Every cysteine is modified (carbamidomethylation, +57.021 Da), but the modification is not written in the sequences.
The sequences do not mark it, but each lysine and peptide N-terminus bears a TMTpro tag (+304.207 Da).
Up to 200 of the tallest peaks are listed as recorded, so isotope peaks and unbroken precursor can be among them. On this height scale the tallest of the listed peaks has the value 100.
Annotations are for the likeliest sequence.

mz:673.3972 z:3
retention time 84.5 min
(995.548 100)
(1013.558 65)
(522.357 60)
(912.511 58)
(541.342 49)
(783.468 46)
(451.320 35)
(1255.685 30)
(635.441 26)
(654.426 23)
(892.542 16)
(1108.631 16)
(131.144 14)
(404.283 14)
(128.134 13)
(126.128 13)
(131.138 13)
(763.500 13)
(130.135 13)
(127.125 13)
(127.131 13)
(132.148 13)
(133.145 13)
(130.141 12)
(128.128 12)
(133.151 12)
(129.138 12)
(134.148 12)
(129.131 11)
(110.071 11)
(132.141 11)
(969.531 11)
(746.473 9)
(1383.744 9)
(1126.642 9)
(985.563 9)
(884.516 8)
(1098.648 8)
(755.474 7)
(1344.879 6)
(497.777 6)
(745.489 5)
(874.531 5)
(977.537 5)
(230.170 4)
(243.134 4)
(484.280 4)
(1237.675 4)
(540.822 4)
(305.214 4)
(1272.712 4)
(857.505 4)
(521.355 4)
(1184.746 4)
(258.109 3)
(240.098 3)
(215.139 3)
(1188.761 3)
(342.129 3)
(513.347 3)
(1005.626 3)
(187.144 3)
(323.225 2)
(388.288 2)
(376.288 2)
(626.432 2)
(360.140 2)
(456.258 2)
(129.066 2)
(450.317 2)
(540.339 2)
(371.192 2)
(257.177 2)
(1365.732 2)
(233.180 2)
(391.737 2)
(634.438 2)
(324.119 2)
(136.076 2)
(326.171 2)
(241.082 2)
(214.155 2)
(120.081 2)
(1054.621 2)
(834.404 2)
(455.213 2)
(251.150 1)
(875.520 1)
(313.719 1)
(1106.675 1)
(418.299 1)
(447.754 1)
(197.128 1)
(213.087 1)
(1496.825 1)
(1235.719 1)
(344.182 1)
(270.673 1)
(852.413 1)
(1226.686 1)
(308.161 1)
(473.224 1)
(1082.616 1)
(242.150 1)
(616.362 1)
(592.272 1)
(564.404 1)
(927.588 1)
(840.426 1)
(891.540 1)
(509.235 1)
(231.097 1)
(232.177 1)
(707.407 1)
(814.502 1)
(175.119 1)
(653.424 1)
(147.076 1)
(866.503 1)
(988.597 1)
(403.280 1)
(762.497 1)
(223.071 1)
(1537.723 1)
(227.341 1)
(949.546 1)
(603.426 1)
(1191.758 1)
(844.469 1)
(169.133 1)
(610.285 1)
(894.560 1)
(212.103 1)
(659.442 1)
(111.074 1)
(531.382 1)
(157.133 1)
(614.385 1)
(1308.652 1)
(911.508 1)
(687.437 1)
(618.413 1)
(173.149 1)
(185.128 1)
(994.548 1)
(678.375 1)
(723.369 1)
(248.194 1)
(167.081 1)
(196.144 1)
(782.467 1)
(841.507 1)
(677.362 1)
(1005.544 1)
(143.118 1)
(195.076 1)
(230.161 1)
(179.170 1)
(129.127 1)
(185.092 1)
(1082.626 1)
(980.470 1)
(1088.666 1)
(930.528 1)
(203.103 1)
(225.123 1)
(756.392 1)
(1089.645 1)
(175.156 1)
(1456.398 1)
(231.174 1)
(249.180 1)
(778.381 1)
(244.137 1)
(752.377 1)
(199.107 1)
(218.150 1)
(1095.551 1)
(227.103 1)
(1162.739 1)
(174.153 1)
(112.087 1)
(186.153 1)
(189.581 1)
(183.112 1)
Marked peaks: 451.320 y1, 522.357 y2, 635.441 y3, 763.500 y4, 892.542 y5, 1005.626 y6, 1106.675 y7, 1235.719 y8, 404.283 b1, 541.342 b2, 654.426 b3, 783.468 b4, 912.511 b5, 1013.558 b6, 1126.642 b7, 1255.685 b8, 1383.744 b9, 1496.825 b10, 618.413 y3-NH3, 745.489 y4-H2O, 746.473 y4-NH3, 874.531 y5-H2O, 875.520 y5-NH3, 988.597 y6-NH3, 1088.666 y7-H2O, 1089.645 y7-NH3, 447.754 b5-H2O++, 995.548 b6-H2O, 1108.631 b7-H2O, 1237.675 b8-H2O, 1365.732 b9-H2O, 376.288 a1, 513.347 a2, 626.432 a3, 755.474 a4, 884.516 a5, 985.563 a6, 1098.648 a7, 157.133 internal LA-CO, 185.128 internal LA, 187.144 internal TI-CO, 197.128 internal TI-H2O, 203.103 internal ET-CO, 213.087 internal ET-H2O, 214.155 internal QL-CO, 215.139 internal TI, 225.123 internal LE-H2O, 231.097 internal ET, 240.098 internal EQ-H2O, 242.150 internal QL, 243.134 internal LE, 251.150 internal HL, 258.109 internal EQ, 326.171 internal ETI-H2O, 342.129 internal EET-H2O, 344.182 internal ETI, 360.140 internal EET, 371.192 internal IEQ, 473.224 internal LEET, 484.280 internal IEQL, 509.235 internal HLEE, 110.071 imm. H, 305.214 cleaved tag, 126.128 reporter, 127.125 reporter, 127.131 reporter, 128.128 reporter, 128.134 reporter, 129.127 reporter, 129.131 reporter, 129.138 reporter, 130.135 reporter, 130.141 reporter, 131.138 reporter, 131.144 reporter, 132.141 reporter, 132.148 reporter, 133.145 reporter, 133.151 reporter, 134.148 reporter, 111.074 imm. H isotope, 244.137 internal LE isotope
Candidate: VHLEETIEQLAK
How sure: almost certain, 99%
Mods: only the fixed ones
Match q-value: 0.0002
Order not shown by the fragments: none

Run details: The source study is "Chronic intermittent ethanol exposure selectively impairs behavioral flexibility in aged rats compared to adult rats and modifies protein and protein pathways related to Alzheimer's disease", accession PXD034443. Organism(s): Rattus norvegicus. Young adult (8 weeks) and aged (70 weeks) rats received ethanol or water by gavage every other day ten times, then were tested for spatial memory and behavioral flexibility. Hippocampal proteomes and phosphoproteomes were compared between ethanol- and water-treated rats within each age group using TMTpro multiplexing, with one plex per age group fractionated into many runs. Peptides were generated by digestion with trypsin. Data acquired on Q Exactive HF.